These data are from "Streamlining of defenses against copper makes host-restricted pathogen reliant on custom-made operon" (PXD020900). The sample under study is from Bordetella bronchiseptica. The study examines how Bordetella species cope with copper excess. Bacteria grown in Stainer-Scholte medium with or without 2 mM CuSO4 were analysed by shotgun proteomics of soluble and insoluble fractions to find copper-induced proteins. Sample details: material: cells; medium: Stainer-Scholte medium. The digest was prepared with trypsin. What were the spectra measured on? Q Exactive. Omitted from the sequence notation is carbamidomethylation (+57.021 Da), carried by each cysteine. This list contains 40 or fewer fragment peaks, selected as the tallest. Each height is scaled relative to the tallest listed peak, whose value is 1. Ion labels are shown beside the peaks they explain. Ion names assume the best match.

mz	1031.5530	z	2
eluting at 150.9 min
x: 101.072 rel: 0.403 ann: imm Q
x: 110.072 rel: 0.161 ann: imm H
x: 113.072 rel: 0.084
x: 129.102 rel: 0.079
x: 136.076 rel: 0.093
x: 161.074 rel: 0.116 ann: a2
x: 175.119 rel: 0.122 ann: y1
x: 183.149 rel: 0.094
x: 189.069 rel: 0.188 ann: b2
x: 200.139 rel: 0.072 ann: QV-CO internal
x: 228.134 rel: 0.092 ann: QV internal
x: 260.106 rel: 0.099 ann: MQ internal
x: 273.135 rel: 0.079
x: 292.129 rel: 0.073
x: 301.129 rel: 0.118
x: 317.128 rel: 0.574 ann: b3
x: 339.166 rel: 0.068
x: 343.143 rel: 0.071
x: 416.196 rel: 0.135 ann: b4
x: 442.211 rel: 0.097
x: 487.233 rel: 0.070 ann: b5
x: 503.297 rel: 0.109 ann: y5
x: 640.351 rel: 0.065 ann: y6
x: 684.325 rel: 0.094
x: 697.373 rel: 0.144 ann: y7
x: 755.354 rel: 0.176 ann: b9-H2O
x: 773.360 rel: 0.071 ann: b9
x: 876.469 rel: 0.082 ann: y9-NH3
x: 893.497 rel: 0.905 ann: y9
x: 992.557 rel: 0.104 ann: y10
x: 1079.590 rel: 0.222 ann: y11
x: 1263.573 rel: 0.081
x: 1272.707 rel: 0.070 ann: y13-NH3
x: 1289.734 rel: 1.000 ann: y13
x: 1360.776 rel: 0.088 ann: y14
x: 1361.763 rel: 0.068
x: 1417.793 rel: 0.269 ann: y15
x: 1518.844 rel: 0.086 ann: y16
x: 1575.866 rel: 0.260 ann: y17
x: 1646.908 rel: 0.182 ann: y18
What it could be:
* GMQVAGTGAPISVPVGHGTLGR (confidence 0.90)
Chemical formula: C88H148N28O27S
Calculated monoisotopic mass: 2061.0789 Da
Share of listed intensity explained: 84%
Measured neutral mass: 2061.091 Da